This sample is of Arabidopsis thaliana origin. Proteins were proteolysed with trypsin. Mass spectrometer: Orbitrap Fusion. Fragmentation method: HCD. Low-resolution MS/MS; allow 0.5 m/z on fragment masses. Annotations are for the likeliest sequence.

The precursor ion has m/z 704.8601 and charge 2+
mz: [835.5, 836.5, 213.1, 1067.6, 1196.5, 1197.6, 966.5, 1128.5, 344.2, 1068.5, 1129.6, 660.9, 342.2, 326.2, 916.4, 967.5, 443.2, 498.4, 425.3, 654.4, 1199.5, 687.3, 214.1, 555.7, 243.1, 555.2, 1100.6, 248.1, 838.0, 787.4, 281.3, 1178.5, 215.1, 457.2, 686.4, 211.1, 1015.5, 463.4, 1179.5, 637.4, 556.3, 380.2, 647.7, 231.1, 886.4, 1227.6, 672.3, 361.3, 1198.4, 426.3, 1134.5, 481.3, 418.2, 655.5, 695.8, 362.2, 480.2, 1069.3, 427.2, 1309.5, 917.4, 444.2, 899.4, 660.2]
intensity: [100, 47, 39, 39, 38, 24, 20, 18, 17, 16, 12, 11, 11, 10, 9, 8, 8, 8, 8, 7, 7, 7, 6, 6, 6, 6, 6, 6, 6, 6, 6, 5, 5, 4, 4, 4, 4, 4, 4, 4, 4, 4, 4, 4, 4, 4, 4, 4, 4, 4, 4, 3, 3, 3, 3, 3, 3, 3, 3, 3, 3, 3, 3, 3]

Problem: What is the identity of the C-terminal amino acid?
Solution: Tyrosine, Y.

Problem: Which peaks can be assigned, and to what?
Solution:
ion	m/z
y2 +VY	281.3
y4 +AE	481.3
y5 +R	637.4
y7 +PT	835.5
y7++	418.2
y8 +M	966.5
y9 +T	1067.6
y10 +E	1196.5
b2 +VL	213.1
b3 +E	342.2
b4 +T	443.2
b10	1128.5
b11 +V	1227.6
y10-H2O	1178.5
b4-H2O	425.3
a10	1100.6
precursor-H2O++	695.8
b4 iso1	444.2
y7 iso1	836.5
y8 iso1	967.5
y9 iso1	1068.5
b10 iso1	1129.6
y10 iso1	1197.6

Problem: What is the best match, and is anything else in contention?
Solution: VLETMPTRAEVY
Est. probability: 0.99

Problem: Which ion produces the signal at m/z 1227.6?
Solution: You are looking at b11 at m/z 1227.6, which corresponds to the first 11 residues (VLETMPTRAEV), charge 1+.

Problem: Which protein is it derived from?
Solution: Large ribosomal subunit protein uL10c (RPL10, Q9FY50), residues 167 to 178; number of other genes with the same peptide: 1.

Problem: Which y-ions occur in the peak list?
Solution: y2, y4, y5, y7, y8, y9 and y10.